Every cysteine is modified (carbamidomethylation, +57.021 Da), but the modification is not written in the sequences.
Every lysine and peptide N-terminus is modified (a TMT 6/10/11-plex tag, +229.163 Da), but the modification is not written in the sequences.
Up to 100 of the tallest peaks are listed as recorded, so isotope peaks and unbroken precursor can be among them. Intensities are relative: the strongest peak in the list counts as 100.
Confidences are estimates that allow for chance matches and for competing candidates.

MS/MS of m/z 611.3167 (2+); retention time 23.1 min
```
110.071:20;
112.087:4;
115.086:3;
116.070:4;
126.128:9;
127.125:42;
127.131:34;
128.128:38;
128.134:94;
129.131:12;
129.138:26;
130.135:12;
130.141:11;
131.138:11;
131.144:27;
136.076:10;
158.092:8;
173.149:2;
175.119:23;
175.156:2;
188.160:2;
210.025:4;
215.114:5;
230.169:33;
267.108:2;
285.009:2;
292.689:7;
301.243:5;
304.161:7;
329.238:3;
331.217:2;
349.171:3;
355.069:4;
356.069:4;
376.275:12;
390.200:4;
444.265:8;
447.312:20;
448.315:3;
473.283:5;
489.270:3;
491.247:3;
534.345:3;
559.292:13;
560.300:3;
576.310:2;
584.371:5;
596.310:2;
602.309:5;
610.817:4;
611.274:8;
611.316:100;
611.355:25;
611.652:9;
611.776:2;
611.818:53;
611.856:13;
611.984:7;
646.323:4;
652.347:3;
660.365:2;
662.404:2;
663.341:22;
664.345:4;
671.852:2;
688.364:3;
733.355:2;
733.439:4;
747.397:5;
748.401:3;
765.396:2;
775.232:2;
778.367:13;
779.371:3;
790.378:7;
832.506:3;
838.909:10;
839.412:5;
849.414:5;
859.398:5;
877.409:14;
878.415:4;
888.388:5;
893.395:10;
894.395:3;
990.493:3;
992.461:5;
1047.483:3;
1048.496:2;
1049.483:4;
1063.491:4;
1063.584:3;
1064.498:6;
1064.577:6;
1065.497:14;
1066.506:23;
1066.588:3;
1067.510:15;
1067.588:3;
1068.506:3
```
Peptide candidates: {"VDDSSGSIGR": 0.99}
Elemental formula: C46[13C]4H85N14[15N]O20
Cleavages seen: 9 of 9
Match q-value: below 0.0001
Protein match: Glycine--tRNA ligase (Gars1, Q9CZD3)
Organism: Mus musculus
Fragment assignments: 112.087 [immonium R-NH3]; 126.128 [tag reporter]; 127.125 [tag reporter]; 127.131 [tag reporter]; 128.128 [tag reporter]; 128.134 [tag reporter]; 129.131 [tag reporter]; 129.138 [tag reporter]; 130.135 [tag reporter]; 130.141 [tag reporter]; 131.138 [tag reporter]; 131.144 [tag reporter]; 158.092 [y1-NH3]; 175.119 [y1]; 215.114 [y2-NH3]; 230.169 [intact tag]; 301.243 [a1]; 329.238 [b1]; 444.265 [b2]; 559.292 [b3]; 560.300 [b3 isotope]; 576.310 [y6]; 602.309 [precursor-H2O^2+]; 611.316 [precursor^2+]; 646.323 [b4]; 663.341 [y7]; 664.345 [y7 isotope]; 733.355 [b5]; 778.367 [y8]; 779.371 [y8 isotope]; 790.378 [b6]; 849.414 [a7]; 859.398 [b7-H2O]; 877.409 [b7]; 878.415 [b7 isotope]; 893.395 [y9]; 894.395 [y9 isotope]; 990.493 [b8]

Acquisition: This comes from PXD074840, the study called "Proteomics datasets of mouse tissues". The sample was obtained from Mus musculus. Enzyme used for proteolysis: trypsin. Note that the data were acquired on Orbitrap Exploris 240 with HCD fragmentation.